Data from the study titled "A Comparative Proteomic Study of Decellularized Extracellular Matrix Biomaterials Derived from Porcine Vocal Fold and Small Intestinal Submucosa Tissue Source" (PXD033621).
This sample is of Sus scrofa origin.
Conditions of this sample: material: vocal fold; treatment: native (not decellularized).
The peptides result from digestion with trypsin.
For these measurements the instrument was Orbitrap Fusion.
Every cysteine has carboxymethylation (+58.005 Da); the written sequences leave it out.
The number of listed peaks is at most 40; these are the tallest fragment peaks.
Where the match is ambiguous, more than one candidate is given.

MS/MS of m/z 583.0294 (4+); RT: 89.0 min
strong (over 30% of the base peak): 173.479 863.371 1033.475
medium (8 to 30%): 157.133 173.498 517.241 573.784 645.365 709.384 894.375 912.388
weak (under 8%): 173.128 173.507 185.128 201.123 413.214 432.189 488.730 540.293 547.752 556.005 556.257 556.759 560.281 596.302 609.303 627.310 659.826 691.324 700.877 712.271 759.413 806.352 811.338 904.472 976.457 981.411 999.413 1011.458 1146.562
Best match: ALCNHDVTVTAIGIGDMFHEK (secure)
PTMs: only the fixed ones | Precursor mass error: +0.3 ppm | Matched intensity: 51% | Backbone bonds with an ion: 14 of 20 | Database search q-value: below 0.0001 | Order not fixed by the main ion series: A1-L2, C3-D6, H19-K21
Peak labels:
y7: 863.371
y9: 1033.475
a2: 157.133
b8-H2O: 894.375
b8: 912.388
y10++: 573.784
y9++: 517.241
b7: 811.338
y5: 691.324
b6: 712.271
internal VT: 201.123
y8: 976.457
y3: 413.214
b10++: 556.759
y6: 806.352
b2: 185.128
y12++: 659.826
y10: 1146.562
y4: 560.281
b10-H2O++: 547.752
internal VT-CO: 173.128
y8++: 488.730
y11++: 609.303
b9: 1011.458
y7++: 432.189